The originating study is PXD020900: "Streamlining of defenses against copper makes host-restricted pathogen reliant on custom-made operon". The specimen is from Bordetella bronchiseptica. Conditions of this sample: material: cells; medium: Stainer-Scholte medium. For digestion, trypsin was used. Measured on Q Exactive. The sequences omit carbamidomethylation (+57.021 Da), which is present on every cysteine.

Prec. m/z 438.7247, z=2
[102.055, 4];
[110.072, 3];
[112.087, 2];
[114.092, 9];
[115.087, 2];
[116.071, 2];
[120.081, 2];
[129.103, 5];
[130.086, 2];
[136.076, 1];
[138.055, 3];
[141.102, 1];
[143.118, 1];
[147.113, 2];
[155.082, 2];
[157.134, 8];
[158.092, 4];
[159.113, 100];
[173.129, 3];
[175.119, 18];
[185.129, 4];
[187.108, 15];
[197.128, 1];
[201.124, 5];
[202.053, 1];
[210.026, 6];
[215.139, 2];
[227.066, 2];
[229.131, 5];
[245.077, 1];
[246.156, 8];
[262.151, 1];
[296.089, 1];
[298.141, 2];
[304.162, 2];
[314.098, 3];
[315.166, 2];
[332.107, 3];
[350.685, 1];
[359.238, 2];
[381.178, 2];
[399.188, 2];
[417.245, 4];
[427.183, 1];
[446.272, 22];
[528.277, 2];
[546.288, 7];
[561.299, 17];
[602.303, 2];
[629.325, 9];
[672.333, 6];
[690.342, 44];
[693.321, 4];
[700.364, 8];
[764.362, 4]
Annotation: 102.055 [imm. E], 112.087 [imm. R-17], 158.092 [y(1)-17], 159.113 [a(2)], 173.129 [int. SI-28], 175.119 [y(1)], 187.108 [b(2)], 201.124 [int. SI], 227.066 [int. ED-18], 229.131 [y(2)-17], 245.077 [int. ED], 246.156 [y(2)], 298.141 [b(3)-18], 314.098 [int. EDS-18], 332.107 [int. EDS], 359.238 [y(3)], 446.272 [y(4)], 561.299 [y(5)], 672.333 [y(6)-18], 690.342 [y(6)]
Proposed peptides:
- SVEDSIAR - very strong, 99%
Modified residues: none
Mass error: -0.0 ppm
Share of listed intensity explained: 71%
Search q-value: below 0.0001
Protein: Sulfate adenylyltransferase subunit 2 (cysD, A0ABR4RA44)
Position in protein: 92-99
Neutral mass: 875.435 Da
Probable second peptide in the scan: LAM[Oxidation]ELER, 2+, precursor 439.23. Ions: 185.129 [b(2)], 304.162 [y(2)], 417.245 [y(3)], 546.288 [y(4)], 693.321 [y(5)], 764.362 [y(6)]